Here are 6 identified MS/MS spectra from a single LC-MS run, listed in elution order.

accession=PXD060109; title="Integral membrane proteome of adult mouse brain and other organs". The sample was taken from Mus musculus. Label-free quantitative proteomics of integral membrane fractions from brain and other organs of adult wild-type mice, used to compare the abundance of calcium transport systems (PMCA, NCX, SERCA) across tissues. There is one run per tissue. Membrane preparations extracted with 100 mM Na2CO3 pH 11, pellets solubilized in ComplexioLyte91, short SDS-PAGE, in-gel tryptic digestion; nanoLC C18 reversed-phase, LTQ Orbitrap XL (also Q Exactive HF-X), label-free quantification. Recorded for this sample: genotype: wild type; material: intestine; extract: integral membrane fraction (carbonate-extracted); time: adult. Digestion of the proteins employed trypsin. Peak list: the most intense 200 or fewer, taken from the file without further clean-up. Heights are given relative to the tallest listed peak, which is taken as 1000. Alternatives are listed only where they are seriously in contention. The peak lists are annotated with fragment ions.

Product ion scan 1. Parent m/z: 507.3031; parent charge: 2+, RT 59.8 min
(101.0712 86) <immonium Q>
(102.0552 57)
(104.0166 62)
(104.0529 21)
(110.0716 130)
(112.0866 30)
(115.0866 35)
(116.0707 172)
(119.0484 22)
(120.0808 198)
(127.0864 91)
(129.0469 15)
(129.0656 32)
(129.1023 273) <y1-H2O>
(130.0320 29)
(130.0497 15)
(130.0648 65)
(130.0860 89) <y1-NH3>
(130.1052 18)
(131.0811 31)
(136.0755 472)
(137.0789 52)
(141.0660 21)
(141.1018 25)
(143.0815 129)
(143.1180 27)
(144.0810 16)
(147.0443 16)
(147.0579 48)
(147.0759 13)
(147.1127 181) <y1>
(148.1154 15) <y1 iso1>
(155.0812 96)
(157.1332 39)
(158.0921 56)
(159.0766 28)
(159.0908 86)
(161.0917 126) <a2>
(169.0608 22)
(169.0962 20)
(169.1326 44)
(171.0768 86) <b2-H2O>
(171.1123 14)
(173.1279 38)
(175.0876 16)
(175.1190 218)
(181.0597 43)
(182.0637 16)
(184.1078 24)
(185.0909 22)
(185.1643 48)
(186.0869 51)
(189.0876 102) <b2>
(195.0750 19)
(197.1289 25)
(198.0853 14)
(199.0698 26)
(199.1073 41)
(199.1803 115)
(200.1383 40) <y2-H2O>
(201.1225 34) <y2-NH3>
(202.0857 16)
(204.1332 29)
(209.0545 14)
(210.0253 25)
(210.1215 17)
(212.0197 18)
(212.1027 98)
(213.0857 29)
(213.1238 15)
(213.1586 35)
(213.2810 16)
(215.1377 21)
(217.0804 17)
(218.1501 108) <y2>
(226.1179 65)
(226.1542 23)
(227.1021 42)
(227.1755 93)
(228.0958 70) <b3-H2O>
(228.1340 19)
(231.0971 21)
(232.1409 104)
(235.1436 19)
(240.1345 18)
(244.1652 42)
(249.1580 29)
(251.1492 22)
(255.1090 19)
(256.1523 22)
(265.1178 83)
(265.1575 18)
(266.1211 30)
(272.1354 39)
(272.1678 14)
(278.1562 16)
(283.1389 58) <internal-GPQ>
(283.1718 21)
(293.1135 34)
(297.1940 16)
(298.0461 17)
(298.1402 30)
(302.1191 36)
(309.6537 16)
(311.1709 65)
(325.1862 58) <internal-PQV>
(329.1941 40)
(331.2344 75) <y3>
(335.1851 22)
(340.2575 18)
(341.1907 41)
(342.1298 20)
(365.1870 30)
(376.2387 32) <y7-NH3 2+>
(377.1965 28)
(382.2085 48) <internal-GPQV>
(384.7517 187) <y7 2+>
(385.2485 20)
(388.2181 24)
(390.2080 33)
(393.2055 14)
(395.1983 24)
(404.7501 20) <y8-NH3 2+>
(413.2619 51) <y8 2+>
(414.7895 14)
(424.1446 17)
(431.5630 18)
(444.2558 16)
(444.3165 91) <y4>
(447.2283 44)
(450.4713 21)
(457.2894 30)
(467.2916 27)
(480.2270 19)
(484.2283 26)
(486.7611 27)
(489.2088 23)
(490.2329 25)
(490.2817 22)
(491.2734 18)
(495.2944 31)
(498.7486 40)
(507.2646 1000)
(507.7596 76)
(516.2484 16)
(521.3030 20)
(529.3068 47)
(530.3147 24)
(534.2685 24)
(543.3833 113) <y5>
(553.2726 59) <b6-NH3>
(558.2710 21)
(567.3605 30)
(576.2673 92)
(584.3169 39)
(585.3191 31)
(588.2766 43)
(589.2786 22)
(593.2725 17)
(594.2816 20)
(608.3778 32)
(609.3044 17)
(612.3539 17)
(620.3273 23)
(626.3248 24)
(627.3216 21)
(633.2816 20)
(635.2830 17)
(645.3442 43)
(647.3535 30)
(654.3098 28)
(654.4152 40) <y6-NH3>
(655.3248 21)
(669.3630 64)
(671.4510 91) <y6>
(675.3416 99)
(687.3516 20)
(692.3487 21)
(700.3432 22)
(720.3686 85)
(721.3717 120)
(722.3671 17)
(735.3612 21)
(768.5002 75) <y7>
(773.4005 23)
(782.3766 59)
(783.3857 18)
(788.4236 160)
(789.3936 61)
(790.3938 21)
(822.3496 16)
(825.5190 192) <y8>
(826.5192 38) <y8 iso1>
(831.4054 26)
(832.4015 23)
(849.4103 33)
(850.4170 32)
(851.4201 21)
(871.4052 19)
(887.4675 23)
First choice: STGPQVILAK (confidence 0.99)
Mods: none; Calculated monoisotopic mass: 1012.5917 Da; Cleavages seen: 8 of 9; Protein: Unconventional myosin-VIIb (Myo7b, Q99MZ6); Observed mass: 1012.592 Da
Probably co-isolated: YPGM(+15.99)PAFAPDKPGR/3 at m/z 507.25, with y1 175.1190, y2 232.1409, y3 329.1941, y4 457.2894, y6 669.3630, y8 887.4675

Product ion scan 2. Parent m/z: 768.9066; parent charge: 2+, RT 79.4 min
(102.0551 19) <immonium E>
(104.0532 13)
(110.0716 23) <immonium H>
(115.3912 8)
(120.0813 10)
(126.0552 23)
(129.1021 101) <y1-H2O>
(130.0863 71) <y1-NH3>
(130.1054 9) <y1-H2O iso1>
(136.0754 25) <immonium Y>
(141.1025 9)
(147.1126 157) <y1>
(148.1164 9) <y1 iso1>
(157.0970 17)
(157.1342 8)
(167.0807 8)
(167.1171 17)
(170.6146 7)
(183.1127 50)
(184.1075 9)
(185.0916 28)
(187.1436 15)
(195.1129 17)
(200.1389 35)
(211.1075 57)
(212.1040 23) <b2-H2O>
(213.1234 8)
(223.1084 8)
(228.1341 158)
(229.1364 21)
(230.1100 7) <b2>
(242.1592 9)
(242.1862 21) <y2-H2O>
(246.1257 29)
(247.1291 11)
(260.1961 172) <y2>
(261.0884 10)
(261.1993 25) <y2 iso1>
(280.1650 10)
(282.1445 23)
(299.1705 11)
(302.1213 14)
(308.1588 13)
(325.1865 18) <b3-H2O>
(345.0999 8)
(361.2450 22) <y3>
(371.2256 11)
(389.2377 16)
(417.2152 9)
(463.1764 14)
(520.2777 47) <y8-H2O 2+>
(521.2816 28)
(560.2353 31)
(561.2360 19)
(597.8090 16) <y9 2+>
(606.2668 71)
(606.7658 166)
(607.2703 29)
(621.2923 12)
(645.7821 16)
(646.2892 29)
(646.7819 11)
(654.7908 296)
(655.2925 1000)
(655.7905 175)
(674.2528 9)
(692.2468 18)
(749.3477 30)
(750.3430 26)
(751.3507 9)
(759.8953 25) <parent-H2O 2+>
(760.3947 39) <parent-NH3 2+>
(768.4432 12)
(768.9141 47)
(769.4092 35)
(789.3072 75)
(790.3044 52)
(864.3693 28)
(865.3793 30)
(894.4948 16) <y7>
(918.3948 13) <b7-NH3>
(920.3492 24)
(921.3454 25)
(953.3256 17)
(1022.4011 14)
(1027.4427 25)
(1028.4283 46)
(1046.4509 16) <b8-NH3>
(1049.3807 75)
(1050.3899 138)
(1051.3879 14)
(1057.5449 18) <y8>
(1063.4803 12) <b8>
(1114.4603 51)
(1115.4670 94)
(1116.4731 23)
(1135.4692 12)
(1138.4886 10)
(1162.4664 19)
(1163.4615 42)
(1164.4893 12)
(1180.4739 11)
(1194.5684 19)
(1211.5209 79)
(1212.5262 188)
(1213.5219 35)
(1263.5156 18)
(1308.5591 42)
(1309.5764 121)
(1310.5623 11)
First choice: QTIHYYEQITLK (confidence 0.99)
Mods: none; Calculated monoisotopic mass: 1535.7984 Da; Cleavages seen: 8 of 11; Protein: CMP-N-acetylneuraminate-beta-galactosamide-alpha-2,3-sialyltransferase 4 (St3gal4, Q91Y74); Observed mass: 1535.799 Da
Probably co-isolated: LNPPSYDNDMELK/2 at m/z 768.36, with b2 228.1341, y3 389.2377, y6 749.3477, y7 864.3693, y8 1027.4427, y10 1211.5209

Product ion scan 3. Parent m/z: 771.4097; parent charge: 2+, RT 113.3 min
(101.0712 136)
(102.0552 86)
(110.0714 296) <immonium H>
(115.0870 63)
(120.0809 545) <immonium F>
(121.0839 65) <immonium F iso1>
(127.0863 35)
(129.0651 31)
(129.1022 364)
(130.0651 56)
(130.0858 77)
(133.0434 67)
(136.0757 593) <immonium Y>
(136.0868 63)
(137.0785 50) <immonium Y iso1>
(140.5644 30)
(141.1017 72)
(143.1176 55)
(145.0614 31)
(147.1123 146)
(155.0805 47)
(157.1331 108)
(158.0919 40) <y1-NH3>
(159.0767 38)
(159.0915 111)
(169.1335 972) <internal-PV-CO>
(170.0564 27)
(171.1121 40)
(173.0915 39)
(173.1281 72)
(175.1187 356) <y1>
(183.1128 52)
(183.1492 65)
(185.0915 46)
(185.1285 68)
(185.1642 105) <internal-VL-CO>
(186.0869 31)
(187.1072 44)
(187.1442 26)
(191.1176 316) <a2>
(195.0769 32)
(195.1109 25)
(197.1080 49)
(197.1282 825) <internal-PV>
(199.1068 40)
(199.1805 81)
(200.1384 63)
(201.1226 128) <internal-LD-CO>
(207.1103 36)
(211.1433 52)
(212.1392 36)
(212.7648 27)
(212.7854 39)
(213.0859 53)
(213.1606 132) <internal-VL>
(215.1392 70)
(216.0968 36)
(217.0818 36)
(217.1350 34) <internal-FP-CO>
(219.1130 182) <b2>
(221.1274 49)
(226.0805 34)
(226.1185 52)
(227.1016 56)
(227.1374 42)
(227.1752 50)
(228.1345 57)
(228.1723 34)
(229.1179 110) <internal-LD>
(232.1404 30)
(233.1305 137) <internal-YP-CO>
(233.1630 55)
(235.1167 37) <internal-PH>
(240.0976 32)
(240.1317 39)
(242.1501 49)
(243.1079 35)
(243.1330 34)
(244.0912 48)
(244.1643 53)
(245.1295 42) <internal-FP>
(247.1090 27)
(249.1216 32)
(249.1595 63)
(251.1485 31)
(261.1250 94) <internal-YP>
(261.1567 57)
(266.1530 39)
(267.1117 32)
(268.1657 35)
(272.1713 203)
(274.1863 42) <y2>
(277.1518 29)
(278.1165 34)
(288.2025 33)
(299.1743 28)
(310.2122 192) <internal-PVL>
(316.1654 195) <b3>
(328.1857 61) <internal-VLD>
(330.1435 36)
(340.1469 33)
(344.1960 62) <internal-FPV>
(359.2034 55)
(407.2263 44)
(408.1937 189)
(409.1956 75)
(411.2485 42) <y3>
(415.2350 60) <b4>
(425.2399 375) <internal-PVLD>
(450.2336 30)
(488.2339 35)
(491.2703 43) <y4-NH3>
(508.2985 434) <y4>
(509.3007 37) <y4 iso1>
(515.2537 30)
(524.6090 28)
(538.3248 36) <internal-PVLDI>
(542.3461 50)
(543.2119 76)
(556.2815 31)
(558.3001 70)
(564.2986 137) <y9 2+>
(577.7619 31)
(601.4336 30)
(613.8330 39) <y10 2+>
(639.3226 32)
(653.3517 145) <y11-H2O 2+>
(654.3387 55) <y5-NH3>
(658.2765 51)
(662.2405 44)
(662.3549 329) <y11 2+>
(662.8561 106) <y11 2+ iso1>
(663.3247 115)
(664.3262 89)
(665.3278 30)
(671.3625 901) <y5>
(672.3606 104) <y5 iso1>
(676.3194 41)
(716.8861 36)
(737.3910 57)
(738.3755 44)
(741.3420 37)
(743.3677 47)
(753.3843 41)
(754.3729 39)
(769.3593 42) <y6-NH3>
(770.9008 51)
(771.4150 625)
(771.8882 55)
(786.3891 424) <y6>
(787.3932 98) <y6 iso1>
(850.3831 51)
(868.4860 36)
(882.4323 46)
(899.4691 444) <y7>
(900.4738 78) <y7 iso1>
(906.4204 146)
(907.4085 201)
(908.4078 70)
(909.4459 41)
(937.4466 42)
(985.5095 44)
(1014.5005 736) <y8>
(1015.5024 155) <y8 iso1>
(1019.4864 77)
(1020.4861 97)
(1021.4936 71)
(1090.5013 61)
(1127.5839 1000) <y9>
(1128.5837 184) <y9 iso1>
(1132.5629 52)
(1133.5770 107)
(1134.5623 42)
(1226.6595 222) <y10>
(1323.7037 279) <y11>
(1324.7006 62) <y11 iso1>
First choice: AFPVLDIDYPHVR (confidence 0.99)
Mods: none; Calculated monoisotopic mass: 1540.8038 Da; Cleavages seen: 11 of 12; Protein: Sodium/hydrogen exchanger 1 (Slc9a1, Q61165); Observed mass: 1540.805 Da

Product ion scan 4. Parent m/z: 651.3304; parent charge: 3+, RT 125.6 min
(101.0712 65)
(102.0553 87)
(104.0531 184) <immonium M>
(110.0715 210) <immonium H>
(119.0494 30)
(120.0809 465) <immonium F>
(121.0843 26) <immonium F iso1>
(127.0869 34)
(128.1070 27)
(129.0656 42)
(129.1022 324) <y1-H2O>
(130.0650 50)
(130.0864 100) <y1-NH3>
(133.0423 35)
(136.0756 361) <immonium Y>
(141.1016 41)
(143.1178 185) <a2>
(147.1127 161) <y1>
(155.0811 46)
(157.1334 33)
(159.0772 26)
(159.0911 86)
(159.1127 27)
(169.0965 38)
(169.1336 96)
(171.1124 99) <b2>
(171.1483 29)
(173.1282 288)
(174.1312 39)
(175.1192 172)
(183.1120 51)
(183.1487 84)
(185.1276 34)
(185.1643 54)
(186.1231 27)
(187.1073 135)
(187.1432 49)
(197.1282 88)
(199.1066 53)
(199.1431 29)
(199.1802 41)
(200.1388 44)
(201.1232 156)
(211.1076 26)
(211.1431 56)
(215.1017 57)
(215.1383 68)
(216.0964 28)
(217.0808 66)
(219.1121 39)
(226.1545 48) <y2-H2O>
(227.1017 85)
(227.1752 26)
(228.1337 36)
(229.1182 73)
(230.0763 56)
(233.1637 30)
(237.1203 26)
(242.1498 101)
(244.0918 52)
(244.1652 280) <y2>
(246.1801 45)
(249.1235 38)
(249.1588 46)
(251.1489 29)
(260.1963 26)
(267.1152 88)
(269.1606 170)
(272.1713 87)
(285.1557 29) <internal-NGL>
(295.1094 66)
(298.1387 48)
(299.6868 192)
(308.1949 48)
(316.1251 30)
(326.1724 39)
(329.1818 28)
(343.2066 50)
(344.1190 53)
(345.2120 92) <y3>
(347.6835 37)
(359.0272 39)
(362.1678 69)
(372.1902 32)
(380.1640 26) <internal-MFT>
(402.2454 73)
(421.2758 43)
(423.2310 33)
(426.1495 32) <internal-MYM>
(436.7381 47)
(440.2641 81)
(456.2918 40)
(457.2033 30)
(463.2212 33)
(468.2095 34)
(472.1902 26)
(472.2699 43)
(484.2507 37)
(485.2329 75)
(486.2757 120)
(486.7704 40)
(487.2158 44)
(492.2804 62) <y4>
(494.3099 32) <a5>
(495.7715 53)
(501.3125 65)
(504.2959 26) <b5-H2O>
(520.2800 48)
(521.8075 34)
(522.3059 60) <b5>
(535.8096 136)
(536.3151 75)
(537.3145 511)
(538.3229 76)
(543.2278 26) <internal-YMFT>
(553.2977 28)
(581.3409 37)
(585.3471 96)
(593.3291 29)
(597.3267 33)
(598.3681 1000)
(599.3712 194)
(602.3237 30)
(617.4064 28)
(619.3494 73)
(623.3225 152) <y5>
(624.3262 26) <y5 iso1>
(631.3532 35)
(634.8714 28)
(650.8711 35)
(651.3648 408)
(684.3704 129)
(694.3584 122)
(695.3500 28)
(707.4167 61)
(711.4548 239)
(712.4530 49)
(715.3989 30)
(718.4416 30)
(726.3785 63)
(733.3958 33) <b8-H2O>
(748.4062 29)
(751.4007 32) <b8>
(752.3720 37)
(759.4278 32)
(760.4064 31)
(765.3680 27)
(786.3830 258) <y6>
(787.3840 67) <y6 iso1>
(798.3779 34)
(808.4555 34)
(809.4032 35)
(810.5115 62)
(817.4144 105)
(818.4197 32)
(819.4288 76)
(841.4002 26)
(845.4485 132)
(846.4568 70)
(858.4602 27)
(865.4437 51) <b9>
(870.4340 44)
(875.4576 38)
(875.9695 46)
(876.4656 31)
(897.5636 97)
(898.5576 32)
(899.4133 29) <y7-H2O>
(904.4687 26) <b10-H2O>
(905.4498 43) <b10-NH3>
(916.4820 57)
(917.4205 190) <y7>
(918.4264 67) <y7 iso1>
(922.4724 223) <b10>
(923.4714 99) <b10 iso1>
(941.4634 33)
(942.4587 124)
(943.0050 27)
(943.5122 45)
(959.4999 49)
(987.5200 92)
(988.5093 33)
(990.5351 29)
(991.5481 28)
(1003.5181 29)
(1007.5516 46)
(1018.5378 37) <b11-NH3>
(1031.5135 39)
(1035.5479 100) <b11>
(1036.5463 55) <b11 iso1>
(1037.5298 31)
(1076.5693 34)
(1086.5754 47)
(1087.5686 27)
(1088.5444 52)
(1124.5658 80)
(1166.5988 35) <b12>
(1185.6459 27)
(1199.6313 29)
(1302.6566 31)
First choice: GLTLHGATNGLMYMFTPK (confidence 0.99)
Mods: none; Calculated monoisotopic mass: 1950.9696 Da; Cleavages seen: 12 of 17; Protein: Sodium- and chloride-dependent transporter XTRP3A (Slc6a20a, Q8VDB9); Observed mass: 1950.969 Da

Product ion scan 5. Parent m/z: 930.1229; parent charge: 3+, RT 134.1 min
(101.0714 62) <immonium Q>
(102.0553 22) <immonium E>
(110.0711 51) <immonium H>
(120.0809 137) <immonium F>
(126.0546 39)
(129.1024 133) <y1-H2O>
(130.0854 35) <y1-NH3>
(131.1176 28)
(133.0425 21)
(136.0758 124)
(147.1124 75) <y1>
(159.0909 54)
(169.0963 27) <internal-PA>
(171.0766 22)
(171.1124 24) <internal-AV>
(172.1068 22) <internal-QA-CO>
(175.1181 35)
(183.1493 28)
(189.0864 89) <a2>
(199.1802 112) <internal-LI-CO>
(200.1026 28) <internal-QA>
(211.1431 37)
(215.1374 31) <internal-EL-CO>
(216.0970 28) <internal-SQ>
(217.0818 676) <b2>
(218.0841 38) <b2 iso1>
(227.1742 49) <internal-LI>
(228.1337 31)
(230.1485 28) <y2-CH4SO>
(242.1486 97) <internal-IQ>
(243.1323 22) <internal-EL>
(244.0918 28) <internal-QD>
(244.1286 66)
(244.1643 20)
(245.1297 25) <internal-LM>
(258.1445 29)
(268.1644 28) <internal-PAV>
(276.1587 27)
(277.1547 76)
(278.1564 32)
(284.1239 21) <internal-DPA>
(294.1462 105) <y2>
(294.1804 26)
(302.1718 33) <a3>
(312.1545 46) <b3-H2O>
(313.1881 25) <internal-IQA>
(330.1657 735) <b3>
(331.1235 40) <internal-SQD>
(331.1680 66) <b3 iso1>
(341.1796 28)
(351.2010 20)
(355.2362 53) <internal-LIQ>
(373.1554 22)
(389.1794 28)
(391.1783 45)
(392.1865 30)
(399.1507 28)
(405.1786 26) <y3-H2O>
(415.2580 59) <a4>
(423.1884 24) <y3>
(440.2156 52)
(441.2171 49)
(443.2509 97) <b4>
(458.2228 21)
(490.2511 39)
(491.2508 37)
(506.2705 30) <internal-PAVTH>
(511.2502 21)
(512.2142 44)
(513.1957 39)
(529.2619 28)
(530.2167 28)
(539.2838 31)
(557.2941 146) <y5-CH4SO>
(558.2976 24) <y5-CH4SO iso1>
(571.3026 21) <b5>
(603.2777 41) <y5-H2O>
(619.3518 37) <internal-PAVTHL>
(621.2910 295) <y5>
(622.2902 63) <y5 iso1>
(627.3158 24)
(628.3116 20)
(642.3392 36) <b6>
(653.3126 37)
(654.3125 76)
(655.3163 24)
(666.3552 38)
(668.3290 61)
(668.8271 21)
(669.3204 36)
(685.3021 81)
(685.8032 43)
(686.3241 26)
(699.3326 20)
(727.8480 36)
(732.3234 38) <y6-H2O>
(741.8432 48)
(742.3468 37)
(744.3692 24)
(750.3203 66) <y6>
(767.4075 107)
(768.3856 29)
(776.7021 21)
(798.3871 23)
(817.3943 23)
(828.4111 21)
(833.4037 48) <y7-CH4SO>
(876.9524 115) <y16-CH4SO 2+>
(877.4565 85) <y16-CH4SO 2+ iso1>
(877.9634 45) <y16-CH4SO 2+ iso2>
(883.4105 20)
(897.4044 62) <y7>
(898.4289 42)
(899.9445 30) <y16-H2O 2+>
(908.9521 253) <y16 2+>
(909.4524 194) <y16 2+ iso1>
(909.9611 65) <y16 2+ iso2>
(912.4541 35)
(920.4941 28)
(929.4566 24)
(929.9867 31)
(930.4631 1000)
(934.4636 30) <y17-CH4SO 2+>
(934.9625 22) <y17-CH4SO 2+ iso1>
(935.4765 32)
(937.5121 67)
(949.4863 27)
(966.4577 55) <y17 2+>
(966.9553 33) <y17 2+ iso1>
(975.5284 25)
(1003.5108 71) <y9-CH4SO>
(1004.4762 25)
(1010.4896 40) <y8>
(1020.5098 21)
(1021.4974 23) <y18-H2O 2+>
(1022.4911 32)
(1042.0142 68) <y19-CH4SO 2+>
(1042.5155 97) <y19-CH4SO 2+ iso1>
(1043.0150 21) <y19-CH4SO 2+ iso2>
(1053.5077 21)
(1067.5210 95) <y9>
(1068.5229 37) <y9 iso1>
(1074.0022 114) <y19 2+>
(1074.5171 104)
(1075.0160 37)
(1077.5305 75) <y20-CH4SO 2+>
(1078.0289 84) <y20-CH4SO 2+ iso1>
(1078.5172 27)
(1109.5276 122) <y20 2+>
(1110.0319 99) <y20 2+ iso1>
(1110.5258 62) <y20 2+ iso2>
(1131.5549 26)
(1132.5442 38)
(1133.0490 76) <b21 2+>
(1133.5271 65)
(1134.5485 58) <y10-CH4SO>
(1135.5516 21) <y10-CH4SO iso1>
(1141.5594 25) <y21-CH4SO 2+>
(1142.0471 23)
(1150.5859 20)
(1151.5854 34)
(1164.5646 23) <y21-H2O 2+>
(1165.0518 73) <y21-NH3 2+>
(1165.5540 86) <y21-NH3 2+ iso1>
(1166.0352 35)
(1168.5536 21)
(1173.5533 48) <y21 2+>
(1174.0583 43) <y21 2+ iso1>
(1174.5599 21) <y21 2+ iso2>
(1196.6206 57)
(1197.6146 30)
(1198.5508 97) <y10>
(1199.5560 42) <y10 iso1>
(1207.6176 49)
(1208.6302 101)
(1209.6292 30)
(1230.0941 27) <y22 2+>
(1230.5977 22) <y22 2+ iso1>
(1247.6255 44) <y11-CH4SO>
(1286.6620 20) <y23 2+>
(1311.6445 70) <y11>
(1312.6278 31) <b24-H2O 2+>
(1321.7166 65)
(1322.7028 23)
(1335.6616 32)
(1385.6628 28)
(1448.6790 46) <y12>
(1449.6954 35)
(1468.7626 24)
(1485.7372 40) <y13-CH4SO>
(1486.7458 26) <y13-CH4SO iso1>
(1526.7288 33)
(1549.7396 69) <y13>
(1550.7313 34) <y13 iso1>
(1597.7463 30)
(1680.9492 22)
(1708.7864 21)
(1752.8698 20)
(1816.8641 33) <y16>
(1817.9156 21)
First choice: SELIQASQDPAVTHLMGLFEPTEM(+15.99)K (confidence 0.99)
Mods: oxidation on M24; Calculated monoisotopic mass: 2787.3459 Da; Cleavages seen: 20 of 24; Protein: Alkaline phosphatase (Alpi, F8VPQ6); Observed mass: 2787.347 Da

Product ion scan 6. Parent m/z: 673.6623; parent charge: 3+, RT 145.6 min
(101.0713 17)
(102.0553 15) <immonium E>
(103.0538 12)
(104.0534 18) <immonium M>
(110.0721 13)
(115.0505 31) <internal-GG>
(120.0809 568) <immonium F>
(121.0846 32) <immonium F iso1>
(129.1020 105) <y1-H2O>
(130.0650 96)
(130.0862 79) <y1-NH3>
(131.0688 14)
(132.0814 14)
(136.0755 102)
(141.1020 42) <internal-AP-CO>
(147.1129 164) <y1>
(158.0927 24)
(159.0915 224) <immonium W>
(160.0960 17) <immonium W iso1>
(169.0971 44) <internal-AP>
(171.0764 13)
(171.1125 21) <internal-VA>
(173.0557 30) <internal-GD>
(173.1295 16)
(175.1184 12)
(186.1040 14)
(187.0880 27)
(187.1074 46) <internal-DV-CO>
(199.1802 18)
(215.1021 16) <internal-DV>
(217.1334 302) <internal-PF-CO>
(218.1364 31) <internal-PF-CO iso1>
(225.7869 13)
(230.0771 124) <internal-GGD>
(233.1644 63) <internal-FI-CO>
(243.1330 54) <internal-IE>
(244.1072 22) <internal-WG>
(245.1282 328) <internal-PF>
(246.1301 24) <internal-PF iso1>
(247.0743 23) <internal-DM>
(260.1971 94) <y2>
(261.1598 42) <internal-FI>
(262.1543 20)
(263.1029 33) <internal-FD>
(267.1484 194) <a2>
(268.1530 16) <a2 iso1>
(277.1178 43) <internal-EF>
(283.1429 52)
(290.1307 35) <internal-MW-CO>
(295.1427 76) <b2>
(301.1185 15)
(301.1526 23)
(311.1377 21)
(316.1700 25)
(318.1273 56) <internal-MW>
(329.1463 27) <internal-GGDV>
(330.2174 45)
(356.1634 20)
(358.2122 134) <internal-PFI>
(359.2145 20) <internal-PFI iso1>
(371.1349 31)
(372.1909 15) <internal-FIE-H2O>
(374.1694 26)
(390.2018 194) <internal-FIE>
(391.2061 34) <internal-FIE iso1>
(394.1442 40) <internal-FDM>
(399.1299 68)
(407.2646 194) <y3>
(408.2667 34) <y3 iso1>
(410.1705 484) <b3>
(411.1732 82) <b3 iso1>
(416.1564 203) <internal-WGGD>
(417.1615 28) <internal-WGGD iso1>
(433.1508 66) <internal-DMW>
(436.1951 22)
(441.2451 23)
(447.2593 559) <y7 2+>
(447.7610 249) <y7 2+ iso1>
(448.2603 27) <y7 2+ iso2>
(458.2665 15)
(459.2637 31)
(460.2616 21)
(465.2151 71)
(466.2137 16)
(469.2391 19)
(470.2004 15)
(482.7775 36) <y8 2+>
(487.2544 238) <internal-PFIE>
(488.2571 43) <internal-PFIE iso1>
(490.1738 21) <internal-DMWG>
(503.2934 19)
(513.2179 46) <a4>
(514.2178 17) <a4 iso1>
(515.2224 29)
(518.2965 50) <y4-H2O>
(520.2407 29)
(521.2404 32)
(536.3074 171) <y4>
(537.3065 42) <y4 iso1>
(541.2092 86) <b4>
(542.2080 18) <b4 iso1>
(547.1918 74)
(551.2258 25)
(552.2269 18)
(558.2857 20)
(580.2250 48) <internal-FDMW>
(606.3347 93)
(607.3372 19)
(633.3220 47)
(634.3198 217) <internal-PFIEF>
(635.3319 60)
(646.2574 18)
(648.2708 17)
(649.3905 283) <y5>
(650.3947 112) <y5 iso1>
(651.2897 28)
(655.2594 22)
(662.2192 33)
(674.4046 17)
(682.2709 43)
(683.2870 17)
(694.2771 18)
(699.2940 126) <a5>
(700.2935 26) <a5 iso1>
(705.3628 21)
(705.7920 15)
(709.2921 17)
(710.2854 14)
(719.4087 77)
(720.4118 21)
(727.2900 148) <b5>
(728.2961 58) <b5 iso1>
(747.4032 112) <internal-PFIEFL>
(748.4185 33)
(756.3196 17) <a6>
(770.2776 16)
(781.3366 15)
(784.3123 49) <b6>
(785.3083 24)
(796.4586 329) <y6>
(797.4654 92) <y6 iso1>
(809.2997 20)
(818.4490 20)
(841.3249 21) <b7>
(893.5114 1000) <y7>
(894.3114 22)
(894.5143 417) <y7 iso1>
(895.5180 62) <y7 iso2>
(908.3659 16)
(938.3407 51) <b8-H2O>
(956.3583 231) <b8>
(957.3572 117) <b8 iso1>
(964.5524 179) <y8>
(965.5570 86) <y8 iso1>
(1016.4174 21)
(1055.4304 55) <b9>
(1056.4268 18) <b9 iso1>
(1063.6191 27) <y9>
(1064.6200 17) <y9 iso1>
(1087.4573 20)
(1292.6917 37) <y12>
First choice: FFDMWGGDVAPFIEFLK (confidence 0.99)
Mods: none; Calculated monoisotopic mass: 2017.9648 Da; Cleavages seen: 15 of 16; Protein: Protein FAM3C (Fam3c, Q91VU0); Observed mass: 2017.965 Da